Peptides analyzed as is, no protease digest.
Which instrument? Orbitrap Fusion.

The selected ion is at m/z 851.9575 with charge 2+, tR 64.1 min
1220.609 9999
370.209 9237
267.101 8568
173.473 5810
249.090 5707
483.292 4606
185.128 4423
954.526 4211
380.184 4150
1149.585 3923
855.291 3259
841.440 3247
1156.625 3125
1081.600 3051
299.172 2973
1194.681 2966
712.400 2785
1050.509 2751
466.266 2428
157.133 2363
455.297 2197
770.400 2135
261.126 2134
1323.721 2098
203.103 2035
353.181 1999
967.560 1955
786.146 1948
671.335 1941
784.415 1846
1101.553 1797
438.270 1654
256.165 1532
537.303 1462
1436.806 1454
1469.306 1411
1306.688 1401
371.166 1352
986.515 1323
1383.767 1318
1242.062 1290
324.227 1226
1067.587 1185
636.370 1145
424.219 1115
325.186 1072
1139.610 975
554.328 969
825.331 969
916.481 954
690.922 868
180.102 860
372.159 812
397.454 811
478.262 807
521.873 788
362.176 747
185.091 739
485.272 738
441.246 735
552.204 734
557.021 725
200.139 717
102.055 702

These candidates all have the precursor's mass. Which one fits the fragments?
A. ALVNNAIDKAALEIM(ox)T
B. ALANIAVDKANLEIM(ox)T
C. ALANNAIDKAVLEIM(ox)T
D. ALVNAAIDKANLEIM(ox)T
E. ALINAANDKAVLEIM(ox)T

Pick B, ALANIAVDKANLEIM(ox)T.

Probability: 0.99
Marked peaks:
y1-H2O: 102.055
a2: 157.133
b2: 185.128
internal KA: 200.139
y2-CH4SO: 203.103
y2-H2O: 249.090
b3: 256.165
internal IM(ox): 261.126
y2: 267.101
internal LAN: 299.172
b4-NH3: 353.181
y3-H2O: 362.176
b4: 370.209
y3: 380.184
a5: 455.297
b5-NH3: 466.266
b5: 483.292
b6-NH3: 537.303
b6: 554.328
b7-NH3: 636.370
b10: 967.560
y9-CH4SO: 986.515
y9: 1050.509
b11: 1081.600
y10: 1149.585
y11-CH4SO: 1156.625
b12: 1194.681
y11: 1220.609
b13-NH3: 1306.688
b13: 1323.721
b14: 1436.806